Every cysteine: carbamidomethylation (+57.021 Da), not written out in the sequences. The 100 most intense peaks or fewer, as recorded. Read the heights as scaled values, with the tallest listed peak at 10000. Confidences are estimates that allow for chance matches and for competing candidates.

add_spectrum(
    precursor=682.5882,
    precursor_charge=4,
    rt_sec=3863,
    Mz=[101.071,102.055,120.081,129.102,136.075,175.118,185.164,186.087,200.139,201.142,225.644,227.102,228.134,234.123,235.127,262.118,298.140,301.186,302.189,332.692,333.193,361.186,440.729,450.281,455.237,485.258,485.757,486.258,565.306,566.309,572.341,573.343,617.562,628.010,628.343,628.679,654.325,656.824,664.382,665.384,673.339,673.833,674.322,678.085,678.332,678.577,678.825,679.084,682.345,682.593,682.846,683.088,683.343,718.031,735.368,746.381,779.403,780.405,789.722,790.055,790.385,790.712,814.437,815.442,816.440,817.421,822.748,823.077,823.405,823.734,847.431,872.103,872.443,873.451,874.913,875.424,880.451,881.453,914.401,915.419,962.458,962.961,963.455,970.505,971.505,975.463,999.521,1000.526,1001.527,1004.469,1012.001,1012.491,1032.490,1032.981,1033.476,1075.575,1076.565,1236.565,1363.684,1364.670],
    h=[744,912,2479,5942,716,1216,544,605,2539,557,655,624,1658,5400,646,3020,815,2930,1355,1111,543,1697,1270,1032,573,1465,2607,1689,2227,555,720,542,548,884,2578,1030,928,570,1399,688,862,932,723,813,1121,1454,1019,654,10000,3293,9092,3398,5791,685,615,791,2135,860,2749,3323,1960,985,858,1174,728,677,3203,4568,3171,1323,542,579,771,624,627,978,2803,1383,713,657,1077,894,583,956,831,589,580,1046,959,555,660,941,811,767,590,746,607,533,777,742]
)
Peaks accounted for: 175.118 -> y1 | 450.281 -> y3 | 225.644 -> y3(2+) | 565.306 -> y4 | 664.382 -> y5 | 332.692 -> y5(2+) | 779.403 -> y6 | 880.451 -> y7 | 440.729 -> y7(2+) | 1363.684 -> y12 | 455.237 -> y12(3+) | 847.431 -> y15(2+) | 962.458 -> y17(2+) | 1012.001 -> y18(2+) | 789.722 -> y21(3+) | 822.748 -> y22(3+) | 262.118 -> b2 | 361.186 -> b3 | 1236.565 -> b11 | 874.913 -> b16(2+) | 1032.490 -> b19(2+) | 673.339 -> y12-H2O(2+) | 674.322 -> b12-NH3(2+) | 234.123 -> a2 | 678.085 -> parent-H2O(4+) | 678.332 -> parent-NH3(4+) | 200.139 -> int. AK | 227.102 -> int. PE | 298.140 -> int. PEA | 102.055 -> immonium E | 120.081 -> immonium F | 201.142 -> int. AK+i | 235.127 -> a2+i | 333.193 -> y5(2+)+i | 566.309 -> y4+i | 665.384 -> y5+i | 678.577 -> parent-NH3(4+)+i | 678.825 -> parent-NH3(4+)+2i | 780.405 -> y6+i | 790.055 -> y21(3+)+i | 790.385 -> y21(3+)+2i | 823.077 -> y22(3+)+i | 823.405 -> y22(3+)+2i | 823.734 -> y22(3+)+3i | 881.453 -> y7+i | 962.961 -> y17(2+)+i | 963.455 -> y17(2+)+2i
Interpretation: NFVSEKVN[+0.9840]DMAKPEASVTDVDFKR
Probability: 85%
Not ruled out: anything else 15%
Elemental formula: C118H187N31O41S; Cleavages seen: 14 of 23; Precursor neutral mass: 2726.324 Da

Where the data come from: Recorded for this sample: material: tempeh; extract: SDS lysate, S-Trap tryptic peptides. The peptides come from proteins digested with trypsin. MS instrument: Orbitrap Exploris 480 | fragmentation: HCD.